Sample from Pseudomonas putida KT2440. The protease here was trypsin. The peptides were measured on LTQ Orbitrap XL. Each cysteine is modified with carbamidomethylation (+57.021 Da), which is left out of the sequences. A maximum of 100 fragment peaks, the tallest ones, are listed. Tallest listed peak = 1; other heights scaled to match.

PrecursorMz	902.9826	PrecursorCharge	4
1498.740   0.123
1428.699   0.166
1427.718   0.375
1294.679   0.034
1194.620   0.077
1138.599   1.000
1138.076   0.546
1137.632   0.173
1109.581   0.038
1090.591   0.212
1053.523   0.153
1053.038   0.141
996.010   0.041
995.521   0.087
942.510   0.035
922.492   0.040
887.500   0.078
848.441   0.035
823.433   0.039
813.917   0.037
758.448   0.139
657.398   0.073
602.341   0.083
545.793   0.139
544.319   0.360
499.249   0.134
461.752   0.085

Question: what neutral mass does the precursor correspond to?
Computed: 3607.901 Da. Method: (m/z − 1.00728) × 4.

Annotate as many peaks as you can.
{"544.319": "y5", "657.398": "y6", "758.448": "y7", "887.500": "y8", "1427.718": "y13", "1498.740": "y14", "813.917": "y15^2", "995.521": "y18^2", "1053.038": "y19^2", "1109.581": "y20^2", "1138.076": "y21^2", "1194.620": "y22^2", "1294.679": "y24^2", "499.249": "b4", "823.433": "b7", "922.492": "b8", "1090.591": "b10-H2O"}

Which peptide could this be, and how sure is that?
LQEQPINVVSILGIDYSIKAPEGQEETLAQAVR - 0.99

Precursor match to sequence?
The theoretical m/z is 902.9847, which gives an error of -2.3 ppm.